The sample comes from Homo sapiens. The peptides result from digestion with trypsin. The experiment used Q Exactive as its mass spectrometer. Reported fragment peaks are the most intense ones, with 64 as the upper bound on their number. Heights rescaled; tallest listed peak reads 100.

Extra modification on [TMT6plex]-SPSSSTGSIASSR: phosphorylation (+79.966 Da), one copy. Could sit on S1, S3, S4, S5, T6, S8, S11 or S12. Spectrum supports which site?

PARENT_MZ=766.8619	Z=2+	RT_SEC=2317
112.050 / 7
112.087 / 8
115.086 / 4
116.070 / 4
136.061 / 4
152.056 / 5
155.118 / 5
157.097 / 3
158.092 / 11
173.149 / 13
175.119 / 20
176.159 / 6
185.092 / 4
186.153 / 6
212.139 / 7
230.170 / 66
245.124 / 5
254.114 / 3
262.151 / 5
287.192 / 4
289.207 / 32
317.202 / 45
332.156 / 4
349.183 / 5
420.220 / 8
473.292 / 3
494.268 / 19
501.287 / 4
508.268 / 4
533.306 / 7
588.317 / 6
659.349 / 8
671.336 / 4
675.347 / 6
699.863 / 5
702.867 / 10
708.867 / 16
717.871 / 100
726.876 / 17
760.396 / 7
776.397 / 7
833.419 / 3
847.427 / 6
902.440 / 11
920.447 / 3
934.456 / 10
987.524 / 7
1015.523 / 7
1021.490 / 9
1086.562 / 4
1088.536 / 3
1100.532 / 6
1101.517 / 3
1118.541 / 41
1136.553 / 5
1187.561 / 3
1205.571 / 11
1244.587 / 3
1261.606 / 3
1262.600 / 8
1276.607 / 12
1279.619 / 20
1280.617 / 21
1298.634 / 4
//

The modification must be on S8, not on T6, to fit b6+ at 776.397 and b7+ at 833.419. The observation of b5+ at 675.347, b6+ at 776.397 and b7+ at 833.419 is consistent with S8 and inconsistent with S5. y3+ at 349.183, y4+ at 420.220 and y5+ at 533.306 can be matched with the modification on S8, but not with it on S11. S8 carries the modification: [TMT6plex]-SPSSSTGS[Phospho]IASSR.

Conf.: confident, 99%
Ion assignments:
- 717.871: precursor-H3PO4++
- 230.170: intact tag
- 317.202: b1+
- 1118.541: y12-H3PO4+
- 289.207: a1+
- 175.119: y1+
- 902.440: b8-H3PO4+
- 158.092: y1-NH3+
- 934.456: y10-H3PO4+
- 1021.490: y11-H3PO4+
- 659.349: y7-H3PO4+
- 112.087: immonium R-NH3
- 420.220: y4+
- 776.397: b6+
- 1015.523: b9-H3PO4+
- 533.306: y5+
- 760.396: y8-H3PO4+
- 675.347: b5+
- 588.317: b4+
- 847.427: y9-H3PO4+
- 349.183: y3+
- 245.124: y2-NH3+
- 262.151: y2+
- 1086.562: b10-H3PO4+
- 185.092: internal PS
- 332.156: y3-NH3+
- 501.287: b3+
- 833.419: b7+
- 157.097: internal PS-CO
- 473.292: a3+